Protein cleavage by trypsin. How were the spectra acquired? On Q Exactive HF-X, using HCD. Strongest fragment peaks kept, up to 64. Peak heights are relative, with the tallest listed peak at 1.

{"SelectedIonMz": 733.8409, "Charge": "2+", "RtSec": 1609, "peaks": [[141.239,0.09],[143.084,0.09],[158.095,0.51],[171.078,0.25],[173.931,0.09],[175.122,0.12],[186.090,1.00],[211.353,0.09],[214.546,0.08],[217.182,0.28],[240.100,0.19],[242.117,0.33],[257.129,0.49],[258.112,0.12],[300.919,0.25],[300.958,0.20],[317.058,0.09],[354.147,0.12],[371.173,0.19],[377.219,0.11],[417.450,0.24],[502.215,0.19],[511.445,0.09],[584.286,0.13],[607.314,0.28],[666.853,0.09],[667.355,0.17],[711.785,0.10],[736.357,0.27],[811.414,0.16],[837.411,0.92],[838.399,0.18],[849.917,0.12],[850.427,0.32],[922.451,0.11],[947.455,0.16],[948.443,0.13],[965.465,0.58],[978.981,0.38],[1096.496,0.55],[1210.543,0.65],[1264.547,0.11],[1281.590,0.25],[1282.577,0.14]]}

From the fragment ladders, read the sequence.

Precursor: m/z 733.8409; charge: 2+; neutral mass: 1465.667 Da.

y-ion series, C-terminus onward, starting at 19.018 (water plus a proton):
y1 175.122: +156.104 = R
y3 377.219: +202.097 = perhaps A + M, or C + V, or T + T (order unknown)
y5 607.314: +230.095 = perhaps E + T, or M + V (order unknown)
y6 736.357: +129.043 = E
y7 837.411: +101.054 = T
y8 965.465: +128.054 = Q
y10 1210.543: +245.078 = perhaps M + N (order unknown)
y11 1281.590: +71.047 = A
The last y ion falls 185.08 short of MH+, which corresponds to perhaps A + N, or G + Q (order unknown)

b ladder (N-terminus first), start = proton (1.007):
b2 186.090: +185.083 = perhaps A + N, or G + Q (order unknown)
b3 257.129: +71.039 = A
b4 371.173: +114.044 = N
b5 502.215: +131.042 = M

From these steps alone: [gap 185.083]ANMQTE[gap 230.095][gap 202.097]R.

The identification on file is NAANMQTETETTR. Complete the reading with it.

185.083 Da is NA, whose residues add up to 185.080.
230.095 Da is TE, whose residues add up to 230.090.
202.097 Da is TT, whose residues add up to 202.095.
Whole peptide: calculated 1465.647 Da, measured 1465.667.

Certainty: 0.99
Peak identities: 143.084: AA internal; 158.095: a2; 175.122: y1; 186.090: b2; 240.100: b3-NH3; 257.129: b3; 354.147: b4-NH3; 371.173: b4; 377.219: y3; 502.215: b5; 607.314: y5; 736.357: y6; 837.411: y7; 947.455: y8-H2O; 948.443: y8-NH3; 965.465: y8; 1210.543: y10; 1281.590: y11